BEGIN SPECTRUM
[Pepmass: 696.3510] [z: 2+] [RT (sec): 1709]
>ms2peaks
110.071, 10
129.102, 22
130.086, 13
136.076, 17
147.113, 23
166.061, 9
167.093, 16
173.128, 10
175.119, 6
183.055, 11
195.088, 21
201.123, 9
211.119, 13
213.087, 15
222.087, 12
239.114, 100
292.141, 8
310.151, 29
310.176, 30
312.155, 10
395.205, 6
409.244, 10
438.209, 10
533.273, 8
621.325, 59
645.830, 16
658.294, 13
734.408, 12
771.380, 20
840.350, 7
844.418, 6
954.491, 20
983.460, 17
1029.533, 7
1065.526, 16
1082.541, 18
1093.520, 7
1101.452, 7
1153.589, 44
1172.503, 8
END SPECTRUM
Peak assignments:
- imm H, 110.071
- y1-H2O, 129.102
- y1-NH3, 130.086
- imm Y, 136.076
- y1, 147.113
- a2, 211.119
- int PD, 213.087
- b2, 239.114
- b3-H2O, 292.141
- b3, 310.151
- y2, 310.176
- int PDV, 312.155
- y3, 409.244
- b4, 438.209
- y5, 621.325
- y11(2+), 645.830
- b6, 658.294
- y6, 734.408
- b7, 771.380
- y8, 954.491
- b9, 983.460
- y9-NH3, 1065.526
- y10, 1153.589
Candidates, best first: {"THAQGYLPDVYK": "99%"}
Modified residues: none | Elemental formula: C64H94N16O19 | Mass error: -0.5 ppm | Explained intensity: 76% | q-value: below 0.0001 | Neutral mass: 1390.687 Da | Order not shown by the fragments: G5-Y6, P8-D9

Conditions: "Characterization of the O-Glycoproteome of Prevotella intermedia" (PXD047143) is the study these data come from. Sample source (organism): Prevotella intermedia ATCC 25611 = DSM 20706. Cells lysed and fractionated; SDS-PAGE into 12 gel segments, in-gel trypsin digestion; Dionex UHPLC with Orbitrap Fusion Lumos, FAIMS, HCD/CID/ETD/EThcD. Sample details: strain: ATCC 25611. Digestion enzyme: trypsin. MS used: Orbitrap Fusion Lumos.